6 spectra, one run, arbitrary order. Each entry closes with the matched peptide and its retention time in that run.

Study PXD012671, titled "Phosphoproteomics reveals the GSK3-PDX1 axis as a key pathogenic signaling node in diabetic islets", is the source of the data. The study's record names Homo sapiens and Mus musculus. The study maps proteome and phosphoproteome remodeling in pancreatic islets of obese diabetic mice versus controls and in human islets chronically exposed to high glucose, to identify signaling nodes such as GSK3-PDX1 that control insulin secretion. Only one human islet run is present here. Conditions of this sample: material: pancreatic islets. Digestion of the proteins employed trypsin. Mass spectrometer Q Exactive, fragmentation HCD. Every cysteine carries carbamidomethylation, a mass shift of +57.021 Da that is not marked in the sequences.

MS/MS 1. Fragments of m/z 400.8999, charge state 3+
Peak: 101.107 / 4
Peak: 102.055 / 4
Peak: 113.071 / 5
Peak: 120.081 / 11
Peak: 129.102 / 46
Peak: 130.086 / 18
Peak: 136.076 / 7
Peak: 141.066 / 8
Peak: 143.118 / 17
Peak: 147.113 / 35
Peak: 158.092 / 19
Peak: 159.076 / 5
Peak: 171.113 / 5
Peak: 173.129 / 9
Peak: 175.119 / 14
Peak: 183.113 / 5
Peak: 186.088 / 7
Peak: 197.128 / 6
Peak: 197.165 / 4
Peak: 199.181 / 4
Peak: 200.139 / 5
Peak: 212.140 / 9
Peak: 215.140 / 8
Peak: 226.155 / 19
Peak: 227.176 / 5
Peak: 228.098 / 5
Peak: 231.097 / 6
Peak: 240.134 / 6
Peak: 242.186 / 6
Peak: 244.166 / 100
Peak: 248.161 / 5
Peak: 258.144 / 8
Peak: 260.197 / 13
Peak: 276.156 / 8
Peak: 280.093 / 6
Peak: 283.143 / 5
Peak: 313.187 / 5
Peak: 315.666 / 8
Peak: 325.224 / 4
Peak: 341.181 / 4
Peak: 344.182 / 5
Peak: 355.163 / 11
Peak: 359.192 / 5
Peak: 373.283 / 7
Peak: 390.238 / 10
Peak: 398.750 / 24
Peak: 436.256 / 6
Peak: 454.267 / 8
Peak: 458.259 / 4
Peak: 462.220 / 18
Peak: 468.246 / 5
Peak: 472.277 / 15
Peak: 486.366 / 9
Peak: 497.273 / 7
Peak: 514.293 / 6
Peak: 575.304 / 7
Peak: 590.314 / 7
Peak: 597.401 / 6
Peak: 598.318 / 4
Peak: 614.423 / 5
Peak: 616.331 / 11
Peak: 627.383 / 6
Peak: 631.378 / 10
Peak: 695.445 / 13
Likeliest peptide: KLTELGTVDPK [firm]
Fragment assignments: 101.107 [a1], 102.055 [imm(E)], 129.102 [y1-H2O], 130.086 [y1-NH3], 147.113 [y1], 226.155 [y2-H2O], 240.134 [GTV-H2O internal], 242.186 [b2], 244.166 [y2], 258.144 [GTV internal], 325.224 [b3-H2O], 341.181 [y3-H2O], 344.182 [LTE internal], 359.192 [y3], 454.267 [b4-H2O], 458.259 [y4], 472.277 [b4], 598.318 [y6-H2O], 616.331 [y6]
Recorded at 45.2 min

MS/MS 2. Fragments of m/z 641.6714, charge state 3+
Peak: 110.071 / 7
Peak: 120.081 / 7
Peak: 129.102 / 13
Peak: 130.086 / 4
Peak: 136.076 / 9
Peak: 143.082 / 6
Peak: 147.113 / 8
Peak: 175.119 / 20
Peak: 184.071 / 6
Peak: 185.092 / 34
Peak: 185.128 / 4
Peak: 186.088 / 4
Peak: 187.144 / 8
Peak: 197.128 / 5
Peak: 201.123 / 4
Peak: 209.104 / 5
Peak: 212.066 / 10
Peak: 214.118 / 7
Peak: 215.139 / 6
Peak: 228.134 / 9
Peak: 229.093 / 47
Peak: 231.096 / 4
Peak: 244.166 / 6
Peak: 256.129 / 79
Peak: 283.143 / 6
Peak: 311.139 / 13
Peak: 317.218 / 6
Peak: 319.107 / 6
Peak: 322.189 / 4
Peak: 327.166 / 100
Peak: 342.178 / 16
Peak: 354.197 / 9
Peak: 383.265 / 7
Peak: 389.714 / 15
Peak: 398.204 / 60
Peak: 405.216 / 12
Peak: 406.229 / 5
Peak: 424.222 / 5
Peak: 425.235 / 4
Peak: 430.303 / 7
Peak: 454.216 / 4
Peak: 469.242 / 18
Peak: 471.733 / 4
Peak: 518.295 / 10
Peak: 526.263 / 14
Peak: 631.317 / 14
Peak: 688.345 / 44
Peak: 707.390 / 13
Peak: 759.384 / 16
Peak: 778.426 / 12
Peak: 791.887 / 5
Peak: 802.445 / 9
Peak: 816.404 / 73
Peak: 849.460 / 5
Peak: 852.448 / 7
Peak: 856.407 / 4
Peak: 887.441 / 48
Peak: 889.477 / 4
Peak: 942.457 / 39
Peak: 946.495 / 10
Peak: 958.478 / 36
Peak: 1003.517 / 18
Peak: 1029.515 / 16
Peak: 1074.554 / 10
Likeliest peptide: AHLTVGQAAAGGSGNLLTER [firm]
Fragment assignments: 110.071 [imm(H)], 175.119 [y1], 209.104 [b2], 322.189 [b3], 354.197 [b7 2+], 389.714 [b8 2+], 405.216 [y3], 425.235 [b9 2+], 518.295 [y4], 707.390 [b7], 778.426 [b8], 802.445 [y7], 849.460 [b9], 889.477 [y8], 946.495 [y9], 1003.517 [y10], 1074.554 [y11]
Recorded at 62.0 min

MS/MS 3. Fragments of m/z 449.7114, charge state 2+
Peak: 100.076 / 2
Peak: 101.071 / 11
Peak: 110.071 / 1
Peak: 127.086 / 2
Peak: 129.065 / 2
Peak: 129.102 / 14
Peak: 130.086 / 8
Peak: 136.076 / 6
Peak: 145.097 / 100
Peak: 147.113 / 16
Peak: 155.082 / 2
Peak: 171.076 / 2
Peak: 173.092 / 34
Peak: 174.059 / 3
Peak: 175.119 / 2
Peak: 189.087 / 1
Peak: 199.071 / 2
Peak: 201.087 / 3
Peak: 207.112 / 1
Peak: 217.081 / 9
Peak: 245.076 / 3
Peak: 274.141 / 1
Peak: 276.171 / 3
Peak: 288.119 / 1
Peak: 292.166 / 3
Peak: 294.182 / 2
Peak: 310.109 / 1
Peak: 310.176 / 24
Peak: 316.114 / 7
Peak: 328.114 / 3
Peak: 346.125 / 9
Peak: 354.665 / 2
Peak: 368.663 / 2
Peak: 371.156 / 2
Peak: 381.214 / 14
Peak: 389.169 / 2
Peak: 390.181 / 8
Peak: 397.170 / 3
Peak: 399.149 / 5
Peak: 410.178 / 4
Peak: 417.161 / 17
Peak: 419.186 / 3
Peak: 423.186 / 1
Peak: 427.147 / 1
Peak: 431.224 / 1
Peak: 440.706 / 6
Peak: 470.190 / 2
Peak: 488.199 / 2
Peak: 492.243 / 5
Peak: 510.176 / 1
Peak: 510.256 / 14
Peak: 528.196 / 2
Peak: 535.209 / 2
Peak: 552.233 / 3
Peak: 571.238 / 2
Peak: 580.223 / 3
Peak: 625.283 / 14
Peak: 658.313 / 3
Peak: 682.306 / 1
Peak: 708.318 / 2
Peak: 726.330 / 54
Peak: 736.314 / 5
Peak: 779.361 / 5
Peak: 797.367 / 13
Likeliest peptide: TATDEAYK [firm]
Fragment assignments: 129.102 [y1-H2O], 130.086 [y1-NH3], 136.076 [imm(Y)], 145.097 [a2], 147.113 [y1], 155.082 [b2-H2O], 173.092 [b2], 189.087 [TD-CO internal], 199.071 [TD-H2O internal], 201.087 [EA internal], 217.081 [TD internal], 245.076 [DE internal], 274.141 [b3], 288.119 [ATD internal], 292.166 [y2-H2O], 310.176 [y2], 316.114 [DEA internal], 328.114 [TDE-H2O internal], 346.125 [TDE internal], 354.665 [y6-H2O 2+], 371.156 [b4-H2O], 381.214 [y3], 389.169 [b4], 390.181 [y7-H2O 2+], 417.161 [ATDE internal], 440.706 [precursor-H2O 2+], 492.243 [y4-H2O], 510.256 [y4], 571.238 [b6-H2O], 625.283 [y5], 708.318 [y6-H2O], 726.330 [y6], 779.361 [y7-H2O], 797.367 [y7]
Recorded at 14.3 min

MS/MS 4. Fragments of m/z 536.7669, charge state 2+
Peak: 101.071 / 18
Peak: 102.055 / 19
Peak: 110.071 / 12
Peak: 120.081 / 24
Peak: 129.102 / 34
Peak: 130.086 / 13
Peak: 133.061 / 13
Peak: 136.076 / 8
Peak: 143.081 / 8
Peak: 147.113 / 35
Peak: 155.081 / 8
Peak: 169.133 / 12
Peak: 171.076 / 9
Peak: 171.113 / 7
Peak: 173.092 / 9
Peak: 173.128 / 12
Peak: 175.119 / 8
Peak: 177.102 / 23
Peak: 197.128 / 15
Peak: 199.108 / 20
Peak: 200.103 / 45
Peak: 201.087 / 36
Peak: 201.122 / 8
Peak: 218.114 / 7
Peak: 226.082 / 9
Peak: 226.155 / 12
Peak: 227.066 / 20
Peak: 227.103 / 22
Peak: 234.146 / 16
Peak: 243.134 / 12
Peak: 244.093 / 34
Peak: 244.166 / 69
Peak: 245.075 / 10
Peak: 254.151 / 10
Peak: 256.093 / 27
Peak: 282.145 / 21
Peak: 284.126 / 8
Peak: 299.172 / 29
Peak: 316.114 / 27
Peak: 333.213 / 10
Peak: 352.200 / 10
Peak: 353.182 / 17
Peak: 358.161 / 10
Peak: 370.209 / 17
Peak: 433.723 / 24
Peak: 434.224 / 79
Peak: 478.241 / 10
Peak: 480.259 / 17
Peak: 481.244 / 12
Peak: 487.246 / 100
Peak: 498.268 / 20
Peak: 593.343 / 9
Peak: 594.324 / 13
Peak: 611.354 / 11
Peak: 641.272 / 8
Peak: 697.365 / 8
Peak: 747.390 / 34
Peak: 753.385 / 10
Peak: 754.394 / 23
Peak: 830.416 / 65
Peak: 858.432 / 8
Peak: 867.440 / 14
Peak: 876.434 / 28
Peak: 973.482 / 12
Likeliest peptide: QAVAQLEDQA [firm]
Fragment assignments: 101.071 [a1], 102.055 [imm(E)], 200.103 [b2], 201.087 [y2-NH3], 218.114 [y2], 282.145 [b3-NH3], 299.172 [b3], 316.114 [y3-NH3], 352.200 [b4-H2O], 353.182 [b4-NH3], 358.161 [LED internal], 370.209 [b4], 480.259 [b5-H2O], 481.244 [b5-NH3], 498.268 [b5], 593.343 [b6-H2O], 594.324 [b6-NH3], 611.354 [b6]
Likely interfering peptide: VPEGLEDVSK, 2+, precursor 536.78. Ions: 147.113 [y1], 197.128 [b2], 234.146 [y2], 333.213 [y3], 747.390 [y7], 876.434 [y8], 973.482 [y9]
Recorded at 44.0 min

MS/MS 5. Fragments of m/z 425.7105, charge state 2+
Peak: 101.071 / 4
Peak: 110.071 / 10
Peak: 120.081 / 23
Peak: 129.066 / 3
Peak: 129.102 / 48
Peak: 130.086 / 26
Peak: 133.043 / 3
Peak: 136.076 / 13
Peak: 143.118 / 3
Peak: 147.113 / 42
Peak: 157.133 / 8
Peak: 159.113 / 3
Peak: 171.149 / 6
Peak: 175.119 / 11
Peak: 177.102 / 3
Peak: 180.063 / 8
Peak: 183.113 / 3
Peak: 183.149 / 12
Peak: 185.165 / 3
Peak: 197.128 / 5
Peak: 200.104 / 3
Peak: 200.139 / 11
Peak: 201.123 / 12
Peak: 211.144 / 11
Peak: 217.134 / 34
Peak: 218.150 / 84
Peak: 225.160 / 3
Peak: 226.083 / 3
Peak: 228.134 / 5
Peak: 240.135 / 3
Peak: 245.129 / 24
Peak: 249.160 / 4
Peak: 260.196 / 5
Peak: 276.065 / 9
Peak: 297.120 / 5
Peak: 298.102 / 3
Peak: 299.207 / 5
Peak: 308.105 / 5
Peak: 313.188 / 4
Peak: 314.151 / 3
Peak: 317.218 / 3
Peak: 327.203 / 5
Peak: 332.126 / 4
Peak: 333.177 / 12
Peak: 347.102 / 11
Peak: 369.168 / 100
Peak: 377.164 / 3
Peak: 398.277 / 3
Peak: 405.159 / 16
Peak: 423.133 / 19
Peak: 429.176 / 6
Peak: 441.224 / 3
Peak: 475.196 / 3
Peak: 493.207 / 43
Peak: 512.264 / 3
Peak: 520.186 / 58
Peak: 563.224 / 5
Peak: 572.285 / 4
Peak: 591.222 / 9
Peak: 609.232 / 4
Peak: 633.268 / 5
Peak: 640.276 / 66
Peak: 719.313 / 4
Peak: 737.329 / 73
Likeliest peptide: IPFCDAK [firm]
Fragment assignments: 120.081 [imm(F)], 129.102 [y1-H2O], 130.086 [y1-NH3], 133.043 [imm(C(cam))], 147.113 [y1], 183.149 [a2], 200.139 [y2-H2O], 201.123 [y2-NH3], 211.144 [b2], 217.134 [PF-CO internal], 218.150 [y2], 245.129 [PF internal], 276.065 [CD internal], 308.105 [FC internal], 333.177 [y3], 347.102 [CDA internal], 369.168 [y6 2+], 405.159 [PFC internal], 423.133 [FCD internal], 475.196 [y4-H2O], 493.207 [y4], 520.186 [PFCD internal], 591.222 [PFCDA internal], 633.268 [b5], 640.276 [y5], 719.313 [y6-H2O], 737.329 [y6]
Recorded at 40.2 min

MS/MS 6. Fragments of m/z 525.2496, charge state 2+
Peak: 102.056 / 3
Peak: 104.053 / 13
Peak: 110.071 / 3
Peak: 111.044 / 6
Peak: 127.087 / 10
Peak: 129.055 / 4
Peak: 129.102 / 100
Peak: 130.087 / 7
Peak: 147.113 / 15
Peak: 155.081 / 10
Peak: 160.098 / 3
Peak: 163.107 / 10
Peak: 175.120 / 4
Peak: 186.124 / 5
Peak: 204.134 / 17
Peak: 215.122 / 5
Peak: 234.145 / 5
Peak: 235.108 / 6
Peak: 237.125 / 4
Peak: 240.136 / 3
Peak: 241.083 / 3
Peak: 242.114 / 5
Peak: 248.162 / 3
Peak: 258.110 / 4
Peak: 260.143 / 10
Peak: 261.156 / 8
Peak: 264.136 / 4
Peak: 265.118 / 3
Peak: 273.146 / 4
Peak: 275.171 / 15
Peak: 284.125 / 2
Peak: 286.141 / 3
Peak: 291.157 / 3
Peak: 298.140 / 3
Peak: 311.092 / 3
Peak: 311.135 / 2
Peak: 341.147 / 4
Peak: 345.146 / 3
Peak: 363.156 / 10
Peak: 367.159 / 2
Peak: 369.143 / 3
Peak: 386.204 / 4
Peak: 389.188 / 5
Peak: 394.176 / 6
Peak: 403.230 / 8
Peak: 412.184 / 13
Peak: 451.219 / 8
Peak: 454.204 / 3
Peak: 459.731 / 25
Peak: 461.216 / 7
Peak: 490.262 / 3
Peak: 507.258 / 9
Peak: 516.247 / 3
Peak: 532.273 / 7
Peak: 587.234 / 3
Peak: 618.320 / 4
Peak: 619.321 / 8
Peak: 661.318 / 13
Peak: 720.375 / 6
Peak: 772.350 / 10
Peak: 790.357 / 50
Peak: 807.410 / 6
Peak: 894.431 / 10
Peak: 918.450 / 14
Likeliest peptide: MKEEEQAGK [firm]
Fragment assignments: 102.056 [imm(E)], 104.053 [imm(M)], 129.102 [y1-H2O], 130.087 [y1-NH3], 147.113 [y1], 186.124 [y2-H2O], 204.134 [y2], 258.110 [EQ internal], 260.143 [b2], 275.171 [y3], 386.204 [y4-NH3], 389.188 [b3], 403.230 [y4], 451.219 [y8-NH3 2+], 459.731 [y8 2+], 516.247 [precursor-H2O 2+], 532.273 [y5], 661.318 [y6], 772.350 [y7-H2O], 790.357 [y7], 918.450 [y8]
Recorded at 8.9 min